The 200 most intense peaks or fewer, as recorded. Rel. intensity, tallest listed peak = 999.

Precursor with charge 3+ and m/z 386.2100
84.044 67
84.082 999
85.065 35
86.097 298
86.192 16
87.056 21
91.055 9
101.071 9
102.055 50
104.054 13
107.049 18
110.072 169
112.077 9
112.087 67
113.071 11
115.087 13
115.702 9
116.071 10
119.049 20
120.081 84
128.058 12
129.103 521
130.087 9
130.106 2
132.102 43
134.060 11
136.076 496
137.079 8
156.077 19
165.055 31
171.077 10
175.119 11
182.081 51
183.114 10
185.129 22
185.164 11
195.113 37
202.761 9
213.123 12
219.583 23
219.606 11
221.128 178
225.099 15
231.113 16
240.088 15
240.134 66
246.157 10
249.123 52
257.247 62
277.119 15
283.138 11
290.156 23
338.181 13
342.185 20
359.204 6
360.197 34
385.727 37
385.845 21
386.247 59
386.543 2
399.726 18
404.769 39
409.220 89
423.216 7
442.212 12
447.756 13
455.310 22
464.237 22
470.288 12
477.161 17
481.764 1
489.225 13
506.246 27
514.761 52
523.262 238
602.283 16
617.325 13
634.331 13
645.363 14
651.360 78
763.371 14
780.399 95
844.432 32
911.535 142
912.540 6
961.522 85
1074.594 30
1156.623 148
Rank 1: KTFEKNARY, probability 99%
Elemental formula: C52H81N15O15; Calculated monoisotopic mass: 1155.6037 Da; Mass error: +3.9 ppm; Explained intensity: 49%; Observed mass: 1155.608 Da; Stretches of unproven order: none
Ion assignments: [(84.04, "immonium E-18"), (84.08, "immonium K-17"), (87.06, "immonium N"), (102.06, "immonium E"), (112.09, "immonium R-17"), (120.08, "immonium F"), (136.08, "immonium Y"), (137.08, "immonium Y 13C"), (182.08, "y1"), (213.12, "b2-17"), (338.18, "y2"), (342.19, "NAR internal"), (359.20, "b3-18"), (409.22, "y3"), (464.24, "y7^2"), (506.25, "y8-17^2"), (514.76, "y8^2"), (523.26, "y4"), (617.33, "b5-17"), (634.33, "y5-17"), (651.36, "y5"), (763.37, "y6-17"), (780.40, "y6")]

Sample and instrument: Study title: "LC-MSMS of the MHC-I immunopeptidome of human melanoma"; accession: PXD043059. The sample was sourced from Homo sapiens. Sample conditions: extract: MHC class I immunoprecipitated peptides. No protease was added before measurement. Acquisition instrument: orbitrap.